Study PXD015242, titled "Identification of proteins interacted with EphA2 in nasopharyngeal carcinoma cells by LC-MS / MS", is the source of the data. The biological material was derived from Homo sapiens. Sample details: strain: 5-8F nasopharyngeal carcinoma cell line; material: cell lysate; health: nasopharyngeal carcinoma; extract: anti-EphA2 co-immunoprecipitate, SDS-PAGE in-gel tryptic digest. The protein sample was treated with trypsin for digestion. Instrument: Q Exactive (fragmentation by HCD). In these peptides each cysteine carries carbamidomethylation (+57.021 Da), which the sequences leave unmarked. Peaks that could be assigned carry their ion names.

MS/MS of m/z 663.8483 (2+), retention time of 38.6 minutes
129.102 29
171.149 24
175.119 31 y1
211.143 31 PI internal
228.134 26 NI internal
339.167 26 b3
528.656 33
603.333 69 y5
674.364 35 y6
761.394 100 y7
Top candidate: (-17.03)-QNINLSAPIMSR
Confidence: strong, 90%
Molecular formula: C56H95N17O18S | Monoisotopic mass: 1325.6762 Da | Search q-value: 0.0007 | Protein match: DNA replication licensing factor MCM6 (MCM6, Q14566) | Measured neutral mass: 1325.682 Da | Residues the ladder does not order: Q1-I3, N4-L5, P8-S11